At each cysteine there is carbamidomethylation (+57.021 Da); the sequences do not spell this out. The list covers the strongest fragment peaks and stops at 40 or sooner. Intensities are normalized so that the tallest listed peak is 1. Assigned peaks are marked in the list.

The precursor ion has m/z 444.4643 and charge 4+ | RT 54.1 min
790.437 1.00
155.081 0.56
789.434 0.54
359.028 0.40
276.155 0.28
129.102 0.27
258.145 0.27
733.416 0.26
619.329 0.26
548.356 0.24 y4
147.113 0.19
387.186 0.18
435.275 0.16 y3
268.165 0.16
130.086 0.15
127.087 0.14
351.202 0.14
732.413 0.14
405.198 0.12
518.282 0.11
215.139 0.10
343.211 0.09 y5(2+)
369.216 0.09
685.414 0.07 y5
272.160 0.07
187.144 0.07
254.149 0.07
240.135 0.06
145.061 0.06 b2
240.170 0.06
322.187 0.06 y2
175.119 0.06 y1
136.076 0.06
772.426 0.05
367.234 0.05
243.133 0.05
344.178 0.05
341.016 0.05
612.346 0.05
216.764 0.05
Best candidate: SGDDDERESVHLIFR
Probability correct: 90%
Mods: none; Formula: C74H115N23O28; Calculated mass: 1773.8282 Da; Mass error: -0.1 ppm; Explained intensity: 11%; Bond coverage: 6 of 14; Protein match: MFS transporter (IGS65_006205, A0AAX1K0G0); Organism: Streptococcus mutans; Measured neutral mass: 1773.828 Da

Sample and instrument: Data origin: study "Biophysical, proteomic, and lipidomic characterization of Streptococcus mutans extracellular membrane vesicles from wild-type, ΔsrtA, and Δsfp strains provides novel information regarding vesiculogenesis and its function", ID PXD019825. The sample is from Streptococcus mutans serotype C. The proteins were cleaved with trypsin. Mass spectrometer used: Q Exactive HF.